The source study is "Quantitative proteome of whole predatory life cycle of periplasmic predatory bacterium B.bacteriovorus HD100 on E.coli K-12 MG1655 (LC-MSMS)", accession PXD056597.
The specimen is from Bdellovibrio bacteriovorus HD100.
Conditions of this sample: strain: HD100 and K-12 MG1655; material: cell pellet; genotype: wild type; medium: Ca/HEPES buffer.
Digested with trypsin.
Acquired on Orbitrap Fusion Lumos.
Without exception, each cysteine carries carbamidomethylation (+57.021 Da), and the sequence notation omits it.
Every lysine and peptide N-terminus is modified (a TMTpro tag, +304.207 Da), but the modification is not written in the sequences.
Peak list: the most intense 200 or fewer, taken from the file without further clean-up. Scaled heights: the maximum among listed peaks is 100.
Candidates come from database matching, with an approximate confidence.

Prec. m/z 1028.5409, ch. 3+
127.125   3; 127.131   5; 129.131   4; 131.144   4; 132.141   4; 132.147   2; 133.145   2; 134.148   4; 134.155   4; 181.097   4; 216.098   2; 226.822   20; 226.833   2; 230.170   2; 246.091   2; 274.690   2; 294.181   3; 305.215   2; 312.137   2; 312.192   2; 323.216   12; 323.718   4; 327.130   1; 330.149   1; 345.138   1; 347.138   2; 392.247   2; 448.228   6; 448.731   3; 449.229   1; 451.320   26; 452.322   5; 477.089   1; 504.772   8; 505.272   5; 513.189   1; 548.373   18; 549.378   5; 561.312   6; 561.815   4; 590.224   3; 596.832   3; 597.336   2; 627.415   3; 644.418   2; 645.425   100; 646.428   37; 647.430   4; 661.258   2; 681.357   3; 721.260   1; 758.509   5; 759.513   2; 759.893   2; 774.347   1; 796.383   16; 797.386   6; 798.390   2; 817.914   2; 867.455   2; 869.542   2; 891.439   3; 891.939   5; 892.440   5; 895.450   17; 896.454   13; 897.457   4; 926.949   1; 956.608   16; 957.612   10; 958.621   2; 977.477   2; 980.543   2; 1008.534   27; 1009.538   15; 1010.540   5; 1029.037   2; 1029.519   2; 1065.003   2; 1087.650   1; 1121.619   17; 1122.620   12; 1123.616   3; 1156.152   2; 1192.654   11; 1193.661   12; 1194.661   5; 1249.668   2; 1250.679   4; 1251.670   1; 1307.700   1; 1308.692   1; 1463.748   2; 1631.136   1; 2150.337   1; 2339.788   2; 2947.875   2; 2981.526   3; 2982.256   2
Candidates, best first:
- SGTMDVILAGGTENMSQMPTLPPK (prob. 99%)
Modified residues: only the fixed ones
Molecular formula: C120[13C]14H225N29[15N]4O42S3
Monoisotopic mass: 3082.5998 Da
Precursor mass error: +0.3 ppm
Matched intensity: 79%
Bonds covered: 14 of 23
Protein match: Acetyl-CoA acyltransferase (Bd1835, Q6MM13)
Location: 107-130
Organism: Bdellovibrio bacteriovorus
Order not fixed by the main ion series: G2-M4, G11-Q17, P19-T20
Matched peaks:
reporter 127.125
reporter 127.131
reporter 129.131
reporter 131.144
reporter 132.141
reporter 132.147
reporter 133.145
reporter 134.148
reporter 134.155
int. SQ 216.098
int. NM 246.091
y2²⁺ 274.690
int. PTL-H2O 294.181
tag ion 305.215
int. MPT-H2O 312.137
int. PTL 312.192
y3²⁺ 323.216
y3²⁺ M+1 323.718
int. TEN-H2O 327.130
int. MPT 330.149
int. TEN 345.138
int. MSQ 347.138
b1 392.247
y1 451.320
y1 M+1 452.322
y2 548.373
y2 M+1 549.378
y3-H2O 627.415
y3 645.425
y3 M+1 646.428
y3 M+2 647.430
b4 681.357
y4 758.509
y4 M+1 759.513
b5 796.383
b5 M+1 797.386
b5 M+2 798.390
a6 867.455
b6 895.450
b6 M+1 896.454
b6 M+2 897.457
y6 956.608
y6 M+1 957.612
y6 M+2 958.621
a7 980.543
b7 1008.534
b7 M+1 1009.538
b7 M+2 1010.540
y7 1087.650
b8 1121.619
b8 M+1 1122.620
b8 M+2 1123.616
b9 1192.654
b9 M+1 1193.661
b9 M+2 1194.661
b10 1249.668